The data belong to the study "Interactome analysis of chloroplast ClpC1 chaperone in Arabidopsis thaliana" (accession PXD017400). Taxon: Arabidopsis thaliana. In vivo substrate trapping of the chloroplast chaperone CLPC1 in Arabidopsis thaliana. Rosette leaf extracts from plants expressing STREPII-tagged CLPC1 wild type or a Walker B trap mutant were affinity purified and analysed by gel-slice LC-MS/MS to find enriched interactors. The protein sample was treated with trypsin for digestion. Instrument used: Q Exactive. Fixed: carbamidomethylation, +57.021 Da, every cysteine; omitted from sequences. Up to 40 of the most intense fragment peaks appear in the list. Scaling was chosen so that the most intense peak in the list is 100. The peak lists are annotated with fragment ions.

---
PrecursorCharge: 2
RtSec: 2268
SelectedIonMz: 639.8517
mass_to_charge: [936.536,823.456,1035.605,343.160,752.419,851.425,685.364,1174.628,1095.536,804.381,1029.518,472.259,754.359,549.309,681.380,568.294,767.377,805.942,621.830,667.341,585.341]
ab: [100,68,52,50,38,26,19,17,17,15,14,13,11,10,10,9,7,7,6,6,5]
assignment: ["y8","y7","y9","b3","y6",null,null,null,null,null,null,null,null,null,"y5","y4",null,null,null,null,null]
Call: NEVLAALYMVR
Estimated probability: 0.99
Mods: none | Formula: C57H95N15O16S | Precursor error: +6.8 ppm | Intensity explained: 66% | Bonds covered: 6 of 10 | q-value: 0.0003 | Stretches of unproven order: N1-E2, Y8-R11